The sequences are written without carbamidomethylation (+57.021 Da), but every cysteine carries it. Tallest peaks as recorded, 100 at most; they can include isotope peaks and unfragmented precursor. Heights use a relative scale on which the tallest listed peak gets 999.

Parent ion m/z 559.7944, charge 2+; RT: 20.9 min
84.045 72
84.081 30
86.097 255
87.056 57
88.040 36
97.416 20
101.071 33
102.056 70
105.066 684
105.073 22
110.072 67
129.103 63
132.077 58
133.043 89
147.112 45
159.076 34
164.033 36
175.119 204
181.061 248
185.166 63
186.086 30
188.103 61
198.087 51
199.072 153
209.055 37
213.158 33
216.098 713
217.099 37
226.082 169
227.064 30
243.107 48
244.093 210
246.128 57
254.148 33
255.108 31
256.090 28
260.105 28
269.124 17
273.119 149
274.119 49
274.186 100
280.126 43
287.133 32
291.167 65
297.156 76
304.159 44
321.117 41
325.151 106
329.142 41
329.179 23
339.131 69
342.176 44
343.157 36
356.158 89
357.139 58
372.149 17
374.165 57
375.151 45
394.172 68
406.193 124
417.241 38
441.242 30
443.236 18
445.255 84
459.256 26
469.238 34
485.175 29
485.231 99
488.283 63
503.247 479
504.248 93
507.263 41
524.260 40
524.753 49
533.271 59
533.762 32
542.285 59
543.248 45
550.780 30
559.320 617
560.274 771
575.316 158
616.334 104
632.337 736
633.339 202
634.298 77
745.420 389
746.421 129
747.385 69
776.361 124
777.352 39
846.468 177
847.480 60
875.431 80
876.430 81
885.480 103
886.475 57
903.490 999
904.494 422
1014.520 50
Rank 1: SQGTLGSAIER
Assignment confidence: 0.99
PTMs: none
Formula: C45H79N15O18
Mass error: +1.3 ppm
Bond coverage: 9 of 10
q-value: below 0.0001
Protein match: Flagellin (GPY51_04415, A0A6L9JN54)
Location: 21-31
Protein's organism: Photorhabdus laumondii
Stretches of unproven order: S1-Q2
Fragment matches: 84.045 (imm(E-H2O)), 86.097 (imm(L/I)), 101.071 (imm(Q)), 102.056 (imm(E)), 159.076 (int(GT)), 175.119 (y1), 186.086 (int(QG)), 188.103 (a2), 198.087 (b2-H2O), 199.072 (b2-NH3), 216.098 (b2), 217.099 (b2 13C), 255.108 (b3-H2O), 256.090 (b3-NH3), 273.119 (b3), 274.119 (b3 13C), 287.133 (y2-NH3), 304.159 (y2), 329.179 (int(GTLG)), 356.158 (b4-H2O), 357.139 (b4-NH3), 374.165 (b4), 417.241 (y3), 469.238 (b5-H2O), 488.283 (y4), 575.316 (y5), 632.337 (y6), 633.339 (y6 13C), 745.420 (y7), 746.421 (y7 13C), 846.468 (y8), 847.480 (y8 13C), 885.480 (y9-H2O), 886.475 (y9-H2O 13C), 903.490 (y9), 904.494 (y9 13C), 1014.520 (y10-NH3)
Likely co-fragmented peptide: ENVCLPDGSK (2+), giving 147.112 (y1), 244.093 (b2), 291.167 (y3), 343.157 (b3), 406.193 (y4), 503.247 (y5), 616.334 (y6), 776.361 (y7), 875.431 (y8)

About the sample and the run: The biological material was derived from Photorhabdus laumondii. For digestion, trypsin was used. Instrument: Q Exactive.